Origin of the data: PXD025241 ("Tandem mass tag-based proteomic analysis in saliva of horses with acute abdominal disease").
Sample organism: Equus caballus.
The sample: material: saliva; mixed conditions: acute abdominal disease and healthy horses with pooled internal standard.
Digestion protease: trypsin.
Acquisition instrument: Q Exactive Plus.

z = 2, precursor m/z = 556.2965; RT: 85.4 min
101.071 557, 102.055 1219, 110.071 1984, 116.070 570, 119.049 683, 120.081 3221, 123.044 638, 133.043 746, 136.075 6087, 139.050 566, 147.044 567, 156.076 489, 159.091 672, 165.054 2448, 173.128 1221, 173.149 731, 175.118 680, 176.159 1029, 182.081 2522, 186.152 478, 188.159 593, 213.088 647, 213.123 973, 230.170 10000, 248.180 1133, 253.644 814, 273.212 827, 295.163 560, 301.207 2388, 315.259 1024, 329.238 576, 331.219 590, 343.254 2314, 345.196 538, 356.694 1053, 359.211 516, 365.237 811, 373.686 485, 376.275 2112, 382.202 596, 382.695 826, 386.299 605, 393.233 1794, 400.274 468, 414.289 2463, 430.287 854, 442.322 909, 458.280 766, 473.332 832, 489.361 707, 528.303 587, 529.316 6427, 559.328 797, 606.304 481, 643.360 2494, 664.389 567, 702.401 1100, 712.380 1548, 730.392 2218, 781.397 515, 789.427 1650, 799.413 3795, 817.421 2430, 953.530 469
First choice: [TMT6plex]-ALDNSSLY (confidence 0.99)
PTMs: a TMT 6/10/11-plex tag on the N-terminus
Calculated mass: 1110.5760 Da
Precursor mass error: +2.2 ppm
Bonds covered: 7 of 7
Observed mass: 1110.578 Da
Peptide ends: one end was not made by the enzyme
Peak annotations:
101.071 557 (?), 102.055 1219 (?), 110.071 1984 (?), 116.070 570 (?), 119.049 683 (?), 120.081 3221 (?), 123.044 638 (?), 133.043 746 (?), 136.075 6087 (imm. Y), 139.050 566 (?), 147.044 567 (?), 156.076 489 (?), 159.091 672 (?), 165.054 2448 (?), 173.128 1221 (?), 173.149 731 (?), 175.118 680 (?), 176.159 1029 (?), 182.081 2522 (y1), 186.152 478 (?), 188.159 593 (?), 213.088 647 (?), 213.123 973 (?), 230.170 10000 (whole tag), 248.180 1133 (?), 253.644 814 (?), 273.212 827 (a1), 295.163 560 (y2), 301.207 2388 (b1), 315.259 1024 (?), 329.238 576 (?), 331.219 590 (?), 343.254 2314 (?), 345.196 538 (?), 356.694 1053 (?), 359.211 516 (?), 365.237 811 (?), 373.686 485 (?), 376.275 2112 (?), 382.202 596 (y3), 382.695 826 (?), 386.299 605 (a2), 393.233 1794 (?), 400.274 468 (?), 414.289 2463 (b2), 430.287 854 (?), 442.322 909 (?), 458.280 766 (?), 473.332 832 (?), 489.361 707 (?), 528.303 587 (?), 529.316 6427 (b3), 559.328 797 (?), 606.304 481 (?), 643.360 2494 (b4), 664.389 567 (?), 702.401 1100 (a5), 712.380 1548 (b5-H2O), 730.392 2218 (b5), 781.397 515 (?), 789.427 1650 (a6), 799.413 3795 (b6-H2O), 817.421 2430 (b6), 953.530 469 (?)